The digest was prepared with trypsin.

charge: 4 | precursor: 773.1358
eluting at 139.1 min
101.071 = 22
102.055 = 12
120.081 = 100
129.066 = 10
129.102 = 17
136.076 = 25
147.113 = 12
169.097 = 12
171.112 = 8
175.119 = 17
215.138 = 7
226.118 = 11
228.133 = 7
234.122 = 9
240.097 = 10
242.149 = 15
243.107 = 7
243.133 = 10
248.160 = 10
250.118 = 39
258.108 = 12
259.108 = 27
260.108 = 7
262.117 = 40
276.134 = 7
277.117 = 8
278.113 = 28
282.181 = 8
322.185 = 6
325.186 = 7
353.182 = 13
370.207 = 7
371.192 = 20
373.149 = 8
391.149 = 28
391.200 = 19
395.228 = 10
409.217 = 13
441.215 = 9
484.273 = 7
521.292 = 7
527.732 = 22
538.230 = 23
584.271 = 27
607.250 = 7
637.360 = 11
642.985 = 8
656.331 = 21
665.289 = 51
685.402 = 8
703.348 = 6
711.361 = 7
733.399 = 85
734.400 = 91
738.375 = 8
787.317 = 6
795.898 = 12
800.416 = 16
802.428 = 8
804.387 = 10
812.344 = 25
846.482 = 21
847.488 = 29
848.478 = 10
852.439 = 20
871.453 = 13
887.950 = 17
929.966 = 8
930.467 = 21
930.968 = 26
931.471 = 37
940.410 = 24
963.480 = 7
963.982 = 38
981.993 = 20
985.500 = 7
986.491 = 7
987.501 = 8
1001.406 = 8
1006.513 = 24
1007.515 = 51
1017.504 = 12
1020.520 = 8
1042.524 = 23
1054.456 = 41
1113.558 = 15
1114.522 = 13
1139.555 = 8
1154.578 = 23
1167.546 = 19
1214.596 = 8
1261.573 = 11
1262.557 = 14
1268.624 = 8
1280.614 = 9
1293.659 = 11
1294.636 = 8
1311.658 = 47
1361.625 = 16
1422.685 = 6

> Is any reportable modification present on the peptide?
Nope.

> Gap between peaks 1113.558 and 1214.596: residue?
Gap: 101.038 | Match: threonine (T) | Residue mass: 101.048

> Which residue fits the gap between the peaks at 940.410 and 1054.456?
Here the gap is 114.046, a match for asparagine (N) with its residue mass of 114.043.

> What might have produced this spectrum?
RYDTEFQNLLEQLQPTAGNAYELFTK
Estimated probability: 99%

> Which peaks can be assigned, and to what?
- imm(Q), 101.071
- imm(E), 102.055
- imm(F), 120.081
- y1-H2O, 129.102
- imm(Y), 136.076
- y1, 147.113
- internal AGN, 243.107
- y2, 248.160
- internal LEQ-H2O, 353.182
- internal QLQ, 370.207
- internal LEQ, 371.192
- y3, 395.228
- internal LLEQ, 484.273
- b8^2, 527.732
- b9^2, 584.271
- y5, 637.360
- y12^2, 656.331
- b5, 665.289
- y13-H2O^2, 711.361
- y6, 800.416
- b6, 812.344
- y7, 871.453
- b7, 940.410
- y8, 985.500
- y9, 1042.524
- b8, 1054.456
- y10, 1113.558
- b9, 1167.546
- y11, 1214.596
- y22-H2O^2, 1268.624
- b10, 1280.614
- y12-H2O, 1293.659
- y12-NH3, 1294.636
- y12, 1311.658
- y13-NH3, 1422.685

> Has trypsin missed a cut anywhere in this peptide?
Missed cleavage count: 1; located after R1.

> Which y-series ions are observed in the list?
y1, y2, y3, y5, y6, y7, y8, y9, y10, y11 and y12.

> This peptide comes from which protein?
Bcl-2 homologous antagonist/killer (Bak1, O08734), residues 86 to 111.